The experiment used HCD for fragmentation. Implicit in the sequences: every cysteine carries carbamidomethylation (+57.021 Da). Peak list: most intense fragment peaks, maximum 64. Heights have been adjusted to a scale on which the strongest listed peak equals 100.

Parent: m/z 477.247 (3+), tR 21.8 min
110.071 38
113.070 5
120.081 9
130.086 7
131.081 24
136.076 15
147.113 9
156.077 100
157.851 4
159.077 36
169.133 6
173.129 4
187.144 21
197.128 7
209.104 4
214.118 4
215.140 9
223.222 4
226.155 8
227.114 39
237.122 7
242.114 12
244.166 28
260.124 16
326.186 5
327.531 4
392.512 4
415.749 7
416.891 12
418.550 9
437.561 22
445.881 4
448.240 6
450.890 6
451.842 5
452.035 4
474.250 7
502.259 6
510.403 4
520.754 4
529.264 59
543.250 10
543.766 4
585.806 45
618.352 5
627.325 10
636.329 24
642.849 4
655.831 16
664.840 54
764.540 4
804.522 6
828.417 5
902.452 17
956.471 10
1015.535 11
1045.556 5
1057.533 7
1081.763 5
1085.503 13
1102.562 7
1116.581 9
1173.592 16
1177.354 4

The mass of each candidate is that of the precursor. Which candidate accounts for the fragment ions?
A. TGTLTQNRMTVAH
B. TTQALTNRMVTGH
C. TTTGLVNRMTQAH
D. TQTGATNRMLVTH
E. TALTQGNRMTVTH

A (TGTLTQNRMTVAH). Matched b and y fragment ions: 13 for A, 3 for B, 5 for C, 3 for D and 3 for E.

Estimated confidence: 0.99
Labelled peaks: 156.077 [y1], 227.114 [y2], 326.186 [y3], 214.118 [y4 2+], 828.417 [y7], 956.471 [y8], 529.264 [y9 2+], 585.806 [y10 2+], 636.329 [y11 2+], 664.840 [y12 2+], 159.077 [b2], 260.124 [b3], 502.259 [b9 2+], 209.104 [y2-H2O], 520.754 [y9-NH3 2+], 627.325 [y11-H2O 2+], 655.831 [y12-H2O 2+], 242.114 [b3-H2O], 543.766 [b10-H2O 2+], 131.081 [a2], 187.144 [int(TL-CO)], 197.128 [int(TL-H2O)], 215.140 [int(TL)], 110.071 [Imm-H]